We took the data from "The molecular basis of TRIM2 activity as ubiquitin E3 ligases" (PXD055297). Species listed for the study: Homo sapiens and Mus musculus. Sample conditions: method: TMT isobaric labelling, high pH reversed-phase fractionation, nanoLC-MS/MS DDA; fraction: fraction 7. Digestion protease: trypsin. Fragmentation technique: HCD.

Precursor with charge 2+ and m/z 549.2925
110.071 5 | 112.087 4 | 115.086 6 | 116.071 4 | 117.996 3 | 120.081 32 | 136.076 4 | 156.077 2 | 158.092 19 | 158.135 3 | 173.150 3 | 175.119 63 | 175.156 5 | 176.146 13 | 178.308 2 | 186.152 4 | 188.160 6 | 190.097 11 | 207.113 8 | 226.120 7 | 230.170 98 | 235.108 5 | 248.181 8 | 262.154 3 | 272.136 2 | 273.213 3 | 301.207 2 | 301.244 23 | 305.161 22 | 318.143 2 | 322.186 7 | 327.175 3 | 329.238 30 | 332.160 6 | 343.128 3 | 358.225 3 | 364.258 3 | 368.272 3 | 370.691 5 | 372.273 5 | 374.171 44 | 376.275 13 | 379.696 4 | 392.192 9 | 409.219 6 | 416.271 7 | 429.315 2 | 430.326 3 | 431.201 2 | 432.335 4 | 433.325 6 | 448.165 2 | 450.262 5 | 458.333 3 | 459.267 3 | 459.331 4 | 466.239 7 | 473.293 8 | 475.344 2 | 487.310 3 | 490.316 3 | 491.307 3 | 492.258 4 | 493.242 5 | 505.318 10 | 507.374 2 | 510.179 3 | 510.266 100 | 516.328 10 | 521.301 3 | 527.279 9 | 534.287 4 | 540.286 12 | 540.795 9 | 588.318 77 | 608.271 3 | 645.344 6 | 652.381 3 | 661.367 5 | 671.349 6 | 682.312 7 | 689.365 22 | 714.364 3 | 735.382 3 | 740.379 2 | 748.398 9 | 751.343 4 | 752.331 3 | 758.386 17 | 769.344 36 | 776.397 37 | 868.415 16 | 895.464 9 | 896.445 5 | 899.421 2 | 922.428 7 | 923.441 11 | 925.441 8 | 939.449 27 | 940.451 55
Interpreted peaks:
175.119  y1
322.186  y2
409.219  y3
510.266  y4
682.312  y6
769.344  y7
329.238  b1
416.271  b2
473.293  b3
588.318  b4
689.365  b5
776.397  b6
158.092  y1-17
305.161  y2-17
392.192  y3-17
492.258  y4-18
493.242  y4-17
608.271  y5-17
751.343  y7-18
671.349  b5-18
758.386  b6-18
301.244  a1
661.367  a5
748.398  a6
540.286  precursor-18^2
207.113  int SF-28
235.108  int SF
112.087  immonium R-17
120.081  immonium F
230.170  cleaved tag
Rank 1: [TMT6plex]-VSGDTSFR
Conf.: firm
Formula: C44[13C]4H77N12[15N]O16 | Mass error: -1.0 ppm | Matched intensity: 60% | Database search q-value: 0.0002 | Observed mass: 1096.570 Da | Order not fixed by the main ion series: none